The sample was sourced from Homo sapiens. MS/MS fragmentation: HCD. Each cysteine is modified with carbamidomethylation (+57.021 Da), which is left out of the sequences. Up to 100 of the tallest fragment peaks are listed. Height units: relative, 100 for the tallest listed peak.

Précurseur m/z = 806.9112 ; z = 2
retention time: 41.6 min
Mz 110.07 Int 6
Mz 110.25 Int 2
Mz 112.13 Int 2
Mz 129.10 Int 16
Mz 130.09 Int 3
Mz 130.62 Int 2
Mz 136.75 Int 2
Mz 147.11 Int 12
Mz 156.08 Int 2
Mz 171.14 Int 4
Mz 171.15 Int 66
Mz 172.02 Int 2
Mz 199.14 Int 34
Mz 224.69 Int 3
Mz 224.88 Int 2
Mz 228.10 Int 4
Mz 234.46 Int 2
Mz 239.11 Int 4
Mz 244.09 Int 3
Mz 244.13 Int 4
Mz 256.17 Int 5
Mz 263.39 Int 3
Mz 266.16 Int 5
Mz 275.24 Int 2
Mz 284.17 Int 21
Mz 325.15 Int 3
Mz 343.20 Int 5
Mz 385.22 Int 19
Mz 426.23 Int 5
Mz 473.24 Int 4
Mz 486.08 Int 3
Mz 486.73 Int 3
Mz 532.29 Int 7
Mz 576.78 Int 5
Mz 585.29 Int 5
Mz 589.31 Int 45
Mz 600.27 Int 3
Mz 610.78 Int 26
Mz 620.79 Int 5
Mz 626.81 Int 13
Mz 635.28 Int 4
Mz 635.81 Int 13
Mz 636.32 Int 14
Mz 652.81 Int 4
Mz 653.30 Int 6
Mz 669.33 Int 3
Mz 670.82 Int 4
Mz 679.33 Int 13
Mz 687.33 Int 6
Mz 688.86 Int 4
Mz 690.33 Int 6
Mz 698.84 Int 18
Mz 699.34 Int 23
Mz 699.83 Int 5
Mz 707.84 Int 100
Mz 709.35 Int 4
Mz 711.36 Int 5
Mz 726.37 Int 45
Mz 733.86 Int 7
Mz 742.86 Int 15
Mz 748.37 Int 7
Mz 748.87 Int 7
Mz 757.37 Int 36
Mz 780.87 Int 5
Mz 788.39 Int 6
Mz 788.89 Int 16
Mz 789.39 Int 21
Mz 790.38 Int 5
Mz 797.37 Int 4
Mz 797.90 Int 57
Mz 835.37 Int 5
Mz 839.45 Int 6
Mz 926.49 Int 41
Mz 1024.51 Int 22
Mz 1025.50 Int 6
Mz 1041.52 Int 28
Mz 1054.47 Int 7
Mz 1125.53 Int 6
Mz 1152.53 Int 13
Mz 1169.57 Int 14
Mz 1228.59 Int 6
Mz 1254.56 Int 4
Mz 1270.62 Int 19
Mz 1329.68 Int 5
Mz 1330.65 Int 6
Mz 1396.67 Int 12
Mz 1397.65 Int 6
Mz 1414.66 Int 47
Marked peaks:
y13++: 707.84
a2: 171.15
precursor-H2O++: 797.90
y13: 1414.66
y5: 589.31
y6: 726.37
y8: 926.49
y14++: 757.37
b2: 199.14
y9: 1041.52
y13-H2O++ M+1: 699.34
b10: 1024.51
y2: 284.17
y11: 1270.62
y3: 385.22
y13-H2O++: 698.84
y1-H2O: 129.10
y11++ M+1: 636.32
y10: 1169.57
y11++: 635.81
y11-H2O++: 626.81
y12++: 679.33
y13-H2O: 1396.67
y1: 147.11
y14-NH3++: 748.87
b14++: 733.86
y4: 532.29
y14-H2O++: 748.37
y7: 839.45
b12: 1228.59
Imm-H: 110.07
y13-NH3: 1397.65
b7: 687.33
y2-H2O: 266.16
b5-H2O: 426.23
b4: 343.20
y10-NH3++: 576.78
b3: 256.17
y10++: 585.29
y12-NH3++: 670.82
internal VGS: 244.13
internal TH: 239.11
internal QD: 244.09
y1-NH3: 130.09
Best match: VVGSTQDSLHGFTHK
Est. probability: 0.99
Other contenders: n/a
Mods: none
Molecular formula: C70H109N21O23
Error: +4.5 ppm
Bonds covered: 14 of 14
Taxon: Homo sapiens
Observed mass: 1611.808 Da
Stretches of unproven order: none